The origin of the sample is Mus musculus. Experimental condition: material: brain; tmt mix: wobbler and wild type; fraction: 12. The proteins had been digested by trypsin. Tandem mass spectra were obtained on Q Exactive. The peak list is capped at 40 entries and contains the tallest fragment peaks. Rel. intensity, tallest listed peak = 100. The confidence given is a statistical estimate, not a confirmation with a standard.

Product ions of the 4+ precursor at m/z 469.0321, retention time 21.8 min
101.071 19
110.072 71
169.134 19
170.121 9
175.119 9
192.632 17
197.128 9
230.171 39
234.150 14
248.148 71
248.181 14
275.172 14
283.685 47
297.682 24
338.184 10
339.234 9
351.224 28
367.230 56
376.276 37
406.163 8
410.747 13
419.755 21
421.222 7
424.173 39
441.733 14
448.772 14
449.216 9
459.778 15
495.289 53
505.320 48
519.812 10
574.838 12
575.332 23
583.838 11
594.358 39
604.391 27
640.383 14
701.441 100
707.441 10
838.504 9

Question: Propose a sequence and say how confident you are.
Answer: [TMT6plex]-HQVIQTVHPVEK[TMT6plex]
Match confidence: 99%
Next best: none

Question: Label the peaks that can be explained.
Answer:
y1 376.28
y2 505.32
y3 604.39
y4 701.44
y4++ 351.22
y5 838.50
y5++ 419.76
y7++ 519.81
y8++ 583.84
y9++ 640.38
b1 367.23
b2 495.29
b2++ 248.15
b3 594.36
b3++ 297.68
b4 707.44
y5-H2O++ 410.75
y8-H2O++ 574.84
y8-NH3++ 575.33
b6-H2O++ 459.78
a1 339.23
int. PV-CO 169.13
int. PV 197.13
int. TVH 338.18
immonium Q 101.07
immonium H 110.07
cleaved tag 230.17

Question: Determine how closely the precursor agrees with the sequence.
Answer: A theoretical m/z of 469.0320 puts the error at +0.3 ppm.